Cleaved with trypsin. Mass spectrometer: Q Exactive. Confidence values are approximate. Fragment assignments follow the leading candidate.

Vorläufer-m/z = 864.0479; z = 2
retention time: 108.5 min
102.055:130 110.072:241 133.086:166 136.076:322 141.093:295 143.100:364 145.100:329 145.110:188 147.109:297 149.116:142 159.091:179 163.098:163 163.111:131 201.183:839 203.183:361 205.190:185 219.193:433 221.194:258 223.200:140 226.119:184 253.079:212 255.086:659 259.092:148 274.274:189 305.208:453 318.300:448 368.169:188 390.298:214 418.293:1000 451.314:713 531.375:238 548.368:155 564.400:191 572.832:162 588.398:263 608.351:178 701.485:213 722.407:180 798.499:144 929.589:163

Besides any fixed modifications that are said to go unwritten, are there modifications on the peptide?
Yes. To report: an iTRAQ 8-plex tag on the N-terminus and an iTRAQ 8-plex tag on K10.

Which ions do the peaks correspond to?
y1 +K[iTRAQ8plex]	451.314
y2 +L	564.400
y4 +AY	798.499
b1 +[iTRAQ8plex]-I	418.293
b2 +L	531.375
b3 +G	588.398
b4 +L	701.485
b6 +LD	929.589
a1	390.298
immonium Y	136.076
intact tag	305.208

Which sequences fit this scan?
{"[iTRAQ8plex]-ILGLLDAYLK[iTRAQ8plex]": 0.99}

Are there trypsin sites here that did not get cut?
None.

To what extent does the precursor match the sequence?
Taking 864.0500 as the calculated m/z, the error equals -2.4 ppm.